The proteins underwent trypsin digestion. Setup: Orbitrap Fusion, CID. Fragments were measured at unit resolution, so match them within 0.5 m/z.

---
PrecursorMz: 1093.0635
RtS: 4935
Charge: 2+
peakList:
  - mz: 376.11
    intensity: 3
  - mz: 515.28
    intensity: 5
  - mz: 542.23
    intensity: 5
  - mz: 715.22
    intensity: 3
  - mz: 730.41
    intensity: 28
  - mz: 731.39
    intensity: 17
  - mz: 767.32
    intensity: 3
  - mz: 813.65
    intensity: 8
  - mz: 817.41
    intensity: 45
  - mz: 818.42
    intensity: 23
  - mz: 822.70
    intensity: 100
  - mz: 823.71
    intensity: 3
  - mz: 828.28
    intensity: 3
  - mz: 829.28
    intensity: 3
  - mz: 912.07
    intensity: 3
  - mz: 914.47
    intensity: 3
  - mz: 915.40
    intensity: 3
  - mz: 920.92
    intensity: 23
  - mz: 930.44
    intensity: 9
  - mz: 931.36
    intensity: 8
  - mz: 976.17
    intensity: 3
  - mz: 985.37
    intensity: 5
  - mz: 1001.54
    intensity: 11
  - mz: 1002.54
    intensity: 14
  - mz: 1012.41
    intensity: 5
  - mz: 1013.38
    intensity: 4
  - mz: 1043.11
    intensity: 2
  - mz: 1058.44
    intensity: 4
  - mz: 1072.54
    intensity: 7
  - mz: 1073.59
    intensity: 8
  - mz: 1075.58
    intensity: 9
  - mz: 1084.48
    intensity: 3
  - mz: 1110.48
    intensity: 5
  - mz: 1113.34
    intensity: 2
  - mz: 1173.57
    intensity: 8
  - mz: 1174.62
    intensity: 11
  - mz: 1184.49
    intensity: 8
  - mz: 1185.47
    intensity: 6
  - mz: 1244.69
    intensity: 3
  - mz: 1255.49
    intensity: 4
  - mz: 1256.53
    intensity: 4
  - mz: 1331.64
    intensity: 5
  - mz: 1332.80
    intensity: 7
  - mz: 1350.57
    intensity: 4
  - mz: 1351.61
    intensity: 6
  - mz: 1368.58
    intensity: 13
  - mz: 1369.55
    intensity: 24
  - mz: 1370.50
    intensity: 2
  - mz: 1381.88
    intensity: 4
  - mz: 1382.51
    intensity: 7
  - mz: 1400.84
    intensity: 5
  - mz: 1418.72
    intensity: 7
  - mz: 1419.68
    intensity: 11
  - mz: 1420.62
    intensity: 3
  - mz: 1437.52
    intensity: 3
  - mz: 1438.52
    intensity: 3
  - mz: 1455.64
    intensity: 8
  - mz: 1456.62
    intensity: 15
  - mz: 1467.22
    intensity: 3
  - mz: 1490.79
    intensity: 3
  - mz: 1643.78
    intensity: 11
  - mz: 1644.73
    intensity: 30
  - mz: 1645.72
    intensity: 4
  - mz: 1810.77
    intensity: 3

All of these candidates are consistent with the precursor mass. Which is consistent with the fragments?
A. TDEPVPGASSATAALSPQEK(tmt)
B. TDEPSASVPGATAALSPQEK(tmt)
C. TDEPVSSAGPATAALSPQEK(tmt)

A (TDEPVPGASSATAALSPQEK(tmt)). b and y ions matched to peaks: 22 for A, 17 for B and 19 for C.

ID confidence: high
Assignments: 376.11 = y1 | 542.23 = b5 | 730.41 = y4 | 731.39 = y4 isotope | 767.32 = b8 | 817.41 = y5 | 818.42 = y5 isotope | 822.70 = y15²⁺ | 920.92 = y17²⁺ | 930.44 = y6 | 1001.54 = y7 | 1012.41 = b11 | 1072.54 = y8 | 1113.34 = b12 | 1173.57 = y9 | 1184.49 = b13 | 1185.47 = b13 isotope | 1244.69 = y10 | 1255.49 = b14 | 1331.64 = y11 | 1350.57 = b15-H2O | 1351.61 = b15-NH3 | 1368.58 = b15 | 1400.84 = y12-H2O | 1418.72 = y12 | 1455.64 = b16 | 1643.78 = y15